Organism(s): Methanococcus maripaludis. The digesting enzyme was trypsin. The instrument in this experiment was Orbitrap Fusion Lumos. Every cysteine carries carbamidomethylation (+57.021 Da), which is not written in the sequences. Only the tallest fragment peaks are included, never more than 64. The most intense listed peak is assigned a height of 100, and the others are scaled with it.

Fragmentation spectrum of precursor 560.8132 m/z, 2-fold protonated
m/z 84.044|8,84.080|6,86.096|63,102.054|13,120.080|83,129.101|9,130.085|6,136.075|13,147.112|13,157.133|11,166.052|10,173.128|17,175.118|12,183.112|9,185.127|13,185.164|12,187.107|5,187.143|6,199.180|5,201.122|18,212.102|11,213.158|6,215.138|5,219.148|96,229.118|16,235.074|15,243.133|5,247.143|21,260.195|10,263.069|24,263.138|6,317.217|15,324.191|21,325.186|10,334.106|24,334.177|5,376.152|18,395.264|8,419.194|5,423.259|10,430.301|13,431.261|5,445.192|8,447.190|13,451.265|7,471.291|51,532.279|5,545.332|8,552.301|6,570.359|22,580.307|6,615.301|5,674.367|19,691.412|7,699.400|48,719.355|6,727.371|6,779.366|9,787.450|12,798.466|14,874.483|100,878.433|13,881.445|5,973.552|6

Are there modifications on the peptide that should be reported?
The answer is no.

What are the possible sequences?
FVSIEDIGIK
Match confidence: very high

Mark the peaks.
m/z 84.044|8 [immonium E-18],84.080|6 [immonium K-17],86.096|63 [immonium L/I],102.054|13 [immonium E],120.080|83 [immonium F],129.101|9 [y1-18],130.085|6 [y1-17],136.075|13 [n/a],147.112|13 [y1],157.133|11 [n/a],166.052|10 [n/a],173.128|17 [internal SI-28],175.118|12 [n/a],183.112|9 [internal SI-18],185.127|13 [n/a],185.164|12 [n/a],187.107|5 [internal VS],187.143|6 [n/a],199.180|5 [n/a],201.122|18 [internal SI],212.102|11 [n/a],213.158|6 [n/a],215.138|5 [internal IE-28],219.148|96 [a2],229.118|16 [internal DI],235.074|15 [n/a],243.133|5 [internal IE],247.143|21 [b2],260.195|10 [y2],263.069|24 [n/a],263.138|6 [n/a],317.217|15 [y3],324.191|21 [n/a],325.186|10 [n/a],334.106|24 [n/a],334.177|5 [b3],376.152|18 [n/a],395.264|8 [n/a],419.194|5 [n/a],423.259|10 [n/a],430.301|13 [y4],431.261|5 [n/a],445.192|8 [internal SIED],447.190|13 [n/a],451.265|7 [n/a],471.291|51 [n/a],532.279|5 [n/a],545.332|8 [y5],552.301|6 [precursor-17^2],570.359|22 [n/a],580.307|6 [n/a],615.301|5 [n/a],674.367|19 [y6],691.412|7 [n/a],699.400|48 [n/a],719.355|6 [n/a],727.371|6 [n/a],779.366|9 [n/a],787.450|12 [y7],798.466|14 [n/a],874.483|100 [y8],878.433|13 [n/a],881.445|5 [n/a],973.552|6 [y9]

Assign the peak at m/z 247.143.
The peak at m/z 247.143 is assigned to b2, which represents the first 2 residues (FV), charge 1+.